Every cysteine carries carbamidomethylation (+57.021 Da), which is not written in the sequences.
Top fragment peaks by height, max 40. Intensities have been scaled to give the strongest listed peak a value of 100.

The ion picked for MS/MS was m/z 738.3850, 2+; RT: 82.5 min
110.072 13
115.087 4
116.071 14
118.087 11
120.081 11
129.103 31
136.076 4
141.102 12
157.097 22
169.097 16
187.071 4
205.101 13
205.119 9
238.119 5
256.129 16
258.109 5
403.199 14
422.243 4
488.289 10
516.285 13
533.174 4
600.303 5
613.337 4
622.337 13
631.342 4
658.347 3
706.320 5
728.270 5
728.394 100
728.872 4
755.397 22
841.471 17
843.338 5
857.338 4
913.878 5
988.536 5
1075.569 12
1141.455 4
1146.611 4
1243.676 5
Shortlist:
- TMPASFLPPSSVNK, almost certain
Modified residues: none
Theoretical neutral mass: 1474.7490 Da
Matched intensity: 64%
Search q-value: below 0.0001
Protein: Squalene monooxygenase (Sqle, P52019)
Marked peaks: 728.394 (y7), 129.103 (y1-H2O), 841.471 (y8), 169.097 (internal PA), 256.129 (internal PAS), 403.199 (internal PASF), 205.101 (a2), 622.337 (y12 2+), 516.285 (y5-H2O), 141.102 (internal PA-CO), 1075.569 (y10), 120.081 (immonium F), 238.119 (internal PAS-H2O), 1243.676 (y12), 988.536 (y9), 631.342 (y6), 1146.611 (y11), 613.337 (y6-H2O)

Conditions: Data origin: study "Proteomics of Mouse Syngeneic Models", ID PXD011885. The origin of the sample is Mus musculus. Recorded for this sample: strain: RENCA; tumor type: renal cancer; extract: membrane-enriched fraction. Digested with trypsin. The measurements used Q Exactive as the mass spectrometer and HCD for fragmentation.